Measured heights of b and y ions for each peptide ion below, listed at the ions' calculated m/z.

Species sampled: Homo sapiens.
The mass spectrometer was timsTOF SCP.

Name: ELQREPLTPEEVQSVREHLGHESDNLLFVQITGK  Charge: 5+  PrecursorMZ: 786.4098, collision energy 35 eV
305.182, 813 y3
418.266, 784 y4
546.325, 777 y5
645.393, 856 y6
792.461, 1000 y7
905.545, 460 y8
967.521, 417 b8
1018.630, 410 y9

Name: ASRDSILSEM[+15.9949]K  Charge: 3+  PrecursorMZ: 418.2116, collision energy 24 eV
423.191, 571 y3
430.204, 1000 b4
510.223, 181 y4
517.237, 531 b5
623.307, 593 y5
630.321, 390 b6
743.405, 373 b7

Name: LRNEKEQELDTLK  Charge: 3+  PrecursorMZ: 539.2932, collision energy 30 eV
361.245, 1000 y3
385.711, 864 b6^2
423.732, 602 y7^2
449.741, 710 b7^2
476.271, 341 y4
513.278, 767 b4
514.262, 409 b8^2
570.804, 528 b9^2
589.356, 528 y5
628.318, 284 b10^2
641.373, 415 b5
678.841, 506 b11^2
718.398, 364 y6
735.383, 523 b12^2
770.416, 386 b6
846.457, 142 y7
975.499, 267 y8

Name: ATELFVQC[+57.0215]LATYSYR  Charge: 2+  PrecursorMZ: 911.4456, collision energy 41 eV
302.135, 1000 b3
425.214, 433 y3
588.278, 504 y4
689.325, 213 y5
789.414, 701 b7
873.446, 331 y7
1033.477, 417 y8

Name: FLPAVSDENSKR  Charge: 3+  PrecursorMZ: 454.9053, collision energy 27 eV
261.160, 253 b2
303.214, 309 y2
374.683, 345 y6^2
390.246, 354 y3
418.199, 811 y7^2
467.733, 1000 y8^2
503.252, 590 y9^2
504.289, 446 y4
551.778, 787 y10^2
633.331, 422 y5
748.358, 586 y6
835.390, 751 y7
934.459, 317 y8
1005.496, 337 y9

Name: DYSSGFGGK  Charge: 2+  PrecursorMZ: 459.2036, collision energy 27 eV
261.156, 324 y3
279.098, 328 b2
408.224, 285 y4
465.246, 391 y5
552.278, 453 y6
639.310, 1000 y7

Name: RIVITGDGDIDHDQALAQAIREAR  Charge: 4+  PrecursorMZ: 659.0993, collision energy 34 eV
369.261, 413 b3
457.762, 434 y8^2
482.345, 531 b4
549.823, 490 y10^2
583.393, 406 b5
613.852, 776 y11^2
671.365, 944 y12^2
704.347, 182 b13^2
739.895, 699 y13^2
755.441, 650 b7
768.376, 657 b14^2
797.408, 455 y14^2
812.462, 587 b8
843.480, 476 y7
860.437, 238 b16^2
895.955, 825 b17^2
911.464, 1000 y16^2
927.489, 510 b9
1155.600, 385 b11

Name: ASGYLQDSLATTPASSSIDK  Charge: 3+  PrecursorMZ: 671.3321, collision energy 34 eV
262.140, 397 y2
379.161, 1000 b4
492.245, 553 b5
620.304, 279 b6
735.331, 598 b7
817.418, 184 y16^2
905.457, 330 y9
1006.484, 391 b10
1376.669, 212 b14

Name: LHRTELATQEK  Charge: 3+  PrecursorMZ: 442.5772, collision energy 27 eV
251.150, 287 b2
276.155, 245 y2
319.174, 616 b5^2
375.716, 606 b6^2
404.214, 449 y3
407.251, 319 b3
460.240, 426 y8^2
505.262, 754 y4
525.788, 282 b9^2
538.291, 991 y9^2
576.299, 486 y5
606.820, 1000 y10^2
637.342, 944 b5
689.383, 486 y6
750.426, 597 b6
818.425, 42 y7
821.463, 315 b7
1050.569, 157 b9

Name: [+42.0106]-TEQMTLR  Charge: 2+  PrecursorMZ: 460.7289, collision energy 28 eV
273.108, 211 b2
288.203, 274 y2
389.251, 327 y3
401.167, 579 b3
520.291, 1000 y4
648.350, 478 y5
777.392, 274 y6

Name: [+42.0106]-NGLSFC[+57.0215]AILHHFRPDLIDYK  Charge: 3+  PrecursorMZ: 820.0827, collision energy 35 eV
310.176, 1000 y2
327.166, 471 b3
432.229, 603 y7^2
766.398, 515 y6
949.491, 588 y15^2
1023.025, 816 y16^2
1066.541, 588 y17^2

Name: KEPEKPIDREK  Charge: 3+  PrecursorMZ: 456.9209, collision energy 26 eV
355.198, 232 b3
379.214, 434 y6^2
411.740, 543 b7^2
432.257, 288 y3
443.261, 480 y7^2
469.253, 169 b8^2
484.240, 341 b4
507.783, 169 y8^2
547.283, 334 y4
547.304, 281 b9^2
556.309, 1000 y9^2
611.825, 646 b10^2
612.335, 156 b5
620.830, 354 y10^2
660.367, 354 y5
709.388, 149 b6
757.420, 788 y6
885.515, 205 y7
937.499, 116 b8
1014.558, 374 y8